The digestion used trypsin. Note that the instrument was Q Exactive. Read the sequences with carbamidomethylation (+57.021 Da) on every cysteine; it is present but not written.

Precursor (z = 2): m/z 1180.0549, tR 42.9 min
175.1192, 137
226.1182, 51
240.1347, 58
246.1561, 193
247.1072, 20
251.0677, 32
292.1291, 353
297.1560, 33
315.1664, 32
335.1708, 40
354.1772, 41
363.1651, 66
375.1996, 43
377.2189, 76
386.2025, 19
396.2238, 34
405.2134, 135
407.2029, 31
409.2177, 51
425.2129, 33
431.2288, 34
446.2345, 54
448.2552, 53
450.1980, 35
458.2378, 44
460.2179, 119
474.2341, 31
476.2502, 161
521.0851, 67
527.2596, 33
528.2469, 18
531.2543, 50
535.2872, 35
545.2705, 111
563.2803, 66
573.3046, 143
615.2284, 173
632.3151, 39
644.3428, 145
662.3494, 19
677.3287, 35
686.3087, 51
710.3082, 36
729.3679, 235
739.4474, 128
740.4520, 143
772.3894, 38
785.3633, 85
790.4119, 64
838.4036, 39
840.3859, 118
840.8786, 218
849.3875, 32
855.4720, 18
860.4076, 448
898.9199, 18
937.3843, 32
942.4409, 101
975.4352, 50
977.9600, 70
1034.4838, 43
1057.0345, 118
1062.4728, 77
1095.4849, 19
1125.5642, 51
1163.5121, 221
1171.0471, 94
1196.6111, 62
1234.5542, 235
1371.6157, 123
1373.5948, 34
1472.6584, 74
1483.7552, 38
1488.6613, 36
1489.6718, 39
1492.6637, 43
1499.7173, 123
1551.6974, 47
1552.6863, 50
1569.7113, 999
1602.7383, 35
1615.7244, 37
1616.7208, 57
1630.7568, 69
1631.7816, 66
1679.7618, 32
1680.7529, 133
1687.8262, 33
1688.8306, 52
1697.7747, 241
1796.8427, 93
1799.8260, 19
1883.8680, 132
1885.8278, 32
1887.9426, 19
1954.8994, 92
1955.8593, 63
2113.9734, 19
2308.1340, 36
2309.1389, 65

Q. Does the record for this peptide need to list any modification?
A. No reportable modification.

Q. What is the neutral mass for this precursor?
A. It is 2358.095 Da, since (m/z − 1.00728) × 2 gives that value.

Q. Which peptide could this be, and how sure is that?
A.
1. SGFIASVQPTHATSDMPWAEAR (0.90)

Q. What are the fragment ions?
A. {"y1": 175.12, "y2": 246.16, "y3": 375.20, "y4": 446.23, "y5": 632.32, "y6": 729.37, "y7": 860.41, "y8": 975.44, "y9": 1062.47, "y10": 1163.51, "y11": 1234.55, "y12": 1371.62, "y12++": 686.31, "y13": 1472.66, "y14": 1569.71, "y14++": 785.36, "y15": 1697.77, "y15++": 849.39, "y16": 1796.84, "y16++": 898.92, "y17": 1883.87, "y17++": 942.44, "y18": 1954.90, "y18++": 977.96, "y19++": 1034.48, "b3": 292.13, "b4": 405.21, "b5": 476.25, "b6": 563.28, "b7": 662.35, "b8": 790.41, "b11": 1125.56, "b12": 1196.61, "b15": 1499.72, "b16": 1630.76, "b20": 2113.97, "y14-H2O": 1551.70, "y14-NH3": 1552.69, "y15-H2O": 1679.76, "y15-NH3": 1680.75, "y15-H2O++": 840.39, "y15-NH3++": 840.88, "b5-H2O": 458.24, "b6-H2O": 545.27, "b7-H2O": 644.34, "b8-H2O": 772.39, "a4": 377.22, "a5": 448.26, "a6": 535.29, "parent-H2O++": 1171.05, "int. QP": 226.12, "int. SVQ-H2O": 297.16, "int. SVQ": 315.17, "int. ASVQ": 386.20, "int. PTHA": 407.20}

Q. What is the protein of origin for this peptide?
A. Lipoprotein (MXAN_0659, Q1DEJ6), residues 447 to 468.

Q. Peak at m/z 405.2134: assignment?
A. The identity of the m/z 405.2134 peak is b4: the first 4 residues (SGFI), charge 1+.